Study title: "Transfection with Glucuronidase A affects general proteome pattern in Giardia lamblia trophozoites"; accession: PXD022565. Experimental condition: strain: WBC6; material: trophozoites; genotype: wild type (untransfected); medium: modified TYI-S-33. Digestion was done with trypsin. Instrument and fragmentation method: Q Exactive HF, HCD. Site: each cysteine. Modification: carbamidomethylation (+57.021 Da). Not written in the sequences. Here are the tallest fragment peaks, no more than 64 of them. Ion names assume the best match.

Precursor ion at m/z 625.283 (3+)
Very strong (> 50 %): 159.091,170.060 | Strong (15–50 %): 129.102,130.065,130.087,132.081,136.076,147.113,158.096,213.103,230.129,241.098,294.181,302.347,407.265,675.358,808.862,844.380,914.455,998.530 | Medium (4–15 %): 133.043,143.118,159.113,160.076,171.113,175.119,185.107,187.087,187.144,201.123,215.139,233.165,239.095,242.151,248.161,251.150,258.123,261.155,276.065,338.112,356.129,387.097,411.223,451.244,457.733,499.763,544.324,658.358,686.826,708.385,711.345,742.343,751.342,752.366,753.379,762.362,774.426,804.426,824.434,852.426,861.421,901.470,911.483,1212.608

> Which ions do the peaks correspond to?
147.113 is y1 +K, 294.181 is y2 +F, 407.265 is y3 +L, 544.324 is y4 +H, 675.358 is y5 +M, 774.426 is y6 +V, 911.483 is y7 +H, 998.530 is y8 +S, 499.763 is y8^2, 1212.608 is y10 +DV, 686.826 is y11^2 +C, 751.342 is y12^2 +E, 808.862 is y13^2 +D, 844.380 is y14^2 +A, 258.123 is b2 +WA, 129.102 is y1-H2O, 130.087 is y1-NH3, 742.343 is y12-H2O^2, 230.129 is a2, 133.043 is C(cam) immonium, 159.091 is W immonium

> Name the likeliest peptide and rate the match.
WADECDVSHVMHLFK
Estimated confidence: 0.99

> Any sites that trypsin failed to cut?
Missed sites: 0.